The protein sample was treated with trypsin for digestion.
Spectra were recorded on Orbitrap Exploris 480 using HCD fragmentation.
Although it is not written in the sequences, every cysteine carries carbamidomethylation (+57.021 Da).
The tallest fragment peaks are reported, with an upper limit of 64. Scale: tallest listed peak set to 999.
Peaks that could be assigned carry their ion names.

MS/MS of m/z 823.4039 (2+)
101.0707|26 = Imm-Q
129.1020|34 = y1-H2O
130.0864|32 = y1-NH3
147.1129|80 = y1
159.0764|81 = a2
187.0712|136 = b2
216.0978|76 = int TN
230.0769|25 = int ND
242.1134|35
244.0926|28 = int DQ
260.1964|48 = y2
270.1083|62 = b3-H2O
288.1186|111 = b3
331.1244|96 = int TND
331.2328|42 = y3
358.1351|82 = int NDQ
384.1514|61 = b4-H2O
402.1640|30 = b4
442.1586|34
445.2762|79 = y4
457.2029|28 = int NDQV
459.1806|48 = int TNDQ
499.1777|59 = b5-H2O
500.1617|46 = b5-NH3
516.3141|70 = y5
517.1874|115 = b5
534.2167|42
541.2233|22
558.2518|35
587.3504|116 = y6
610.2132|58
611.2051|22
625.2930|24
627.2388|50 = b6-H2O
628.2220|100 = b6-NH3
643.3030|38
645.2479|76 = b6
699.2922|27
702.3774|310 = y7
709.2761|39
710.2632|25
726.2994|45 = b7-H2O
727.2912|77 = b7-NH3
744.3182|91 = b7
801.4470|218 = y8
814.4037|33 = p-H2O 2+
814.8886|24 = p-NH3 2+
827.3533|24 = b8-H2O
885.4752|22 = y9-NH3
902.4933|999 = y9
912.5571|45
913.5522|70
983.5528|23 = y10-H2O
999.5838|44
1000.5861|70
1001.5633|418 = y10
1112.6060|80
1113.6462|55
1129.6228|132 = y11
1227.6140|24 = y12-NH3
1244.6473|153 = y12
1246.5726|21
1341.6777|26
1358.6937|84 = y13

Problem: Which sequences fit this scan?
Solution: DATNDQVTVDAANAIK
Probability correct: 99%

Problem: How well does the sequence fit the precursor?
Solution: Error -1.4 ppm vs. calculated m/z 823.4050.

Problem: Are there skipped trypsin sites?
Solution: No, none.